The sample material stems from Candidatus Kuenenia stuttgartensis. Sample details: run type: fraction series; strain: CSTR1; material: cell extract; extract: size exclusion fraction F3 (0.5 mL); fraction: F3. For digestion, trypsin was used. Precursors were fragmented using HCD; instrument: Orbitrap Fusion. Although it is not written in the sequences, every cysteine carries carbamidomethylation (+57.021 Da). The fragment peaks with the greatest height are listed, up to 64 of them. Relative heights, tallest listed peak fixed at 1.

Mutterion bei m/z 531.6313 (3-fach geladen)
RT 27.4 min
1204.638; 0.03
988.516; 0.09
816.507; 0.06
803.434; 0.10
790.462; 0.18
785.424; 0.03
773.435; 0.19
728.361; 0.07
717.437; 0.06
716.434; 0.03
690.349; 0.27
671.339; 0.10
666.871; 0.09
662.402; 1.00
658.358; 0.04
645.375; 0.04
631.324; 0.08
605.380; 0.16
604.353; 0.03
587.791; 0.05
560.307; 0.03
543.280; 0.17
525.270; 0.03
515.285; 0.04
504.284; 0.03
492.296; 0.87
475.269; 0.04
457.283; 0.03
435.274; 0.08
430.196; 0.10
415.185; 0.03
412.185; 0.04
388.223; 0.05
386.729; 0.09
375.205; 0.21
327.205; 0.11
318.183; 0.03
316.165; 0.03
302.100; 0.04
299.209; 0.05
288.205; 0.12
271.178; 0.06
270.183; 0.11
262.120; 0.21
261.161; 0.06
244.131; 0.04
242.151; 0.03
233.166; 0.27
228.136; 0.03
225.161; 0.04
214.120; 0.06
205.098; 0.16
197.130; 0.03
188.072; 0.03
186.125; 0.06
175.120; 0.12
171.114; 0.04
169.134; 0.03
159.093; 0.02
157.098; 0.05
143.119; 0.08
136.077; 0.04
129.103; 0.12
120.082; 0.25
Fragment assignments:
120.082 immonium F
143.119 internal GI-CO
171.114 internal GI
175.120 y1
186.125 b3-H2O²⁺
205.098 internal GF
228.136 internal GIG
233.166 a2
242.151 internal LQ
244.131 b4-NH3²⁺
261.161 b2
271.178 y2-NH3
288.205 y2
302.100 internal DGE
318.183 internal IGF
375.205 internal GIGF
415.185 internal DGEL
430.196 internal KDGE
435.274 y3
475.269 y4-NH3
492.296 y4
504.284 b4
605.380 y5
645.375 y6-NH3
658.358 y12-NH3²⁺
662.402 y6
666.871 y12²⁺
690.349 b6
773.435 y7-NH3
785.424 b7-H2O
790.462 y7
803.434 b7
988.516 b9
1204.638 y11
Assignment: FIKDGELQGIGFIR
Conf.: 0.99
Modified residues: none
Molecular formula: C74H117N19O20
Theoretical neutral mass: 1591.8722 Da
Intensity explained: 72%
Bonds covered: 11 of 13
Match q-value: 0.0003
Species: Kuenenia stuttgartiensis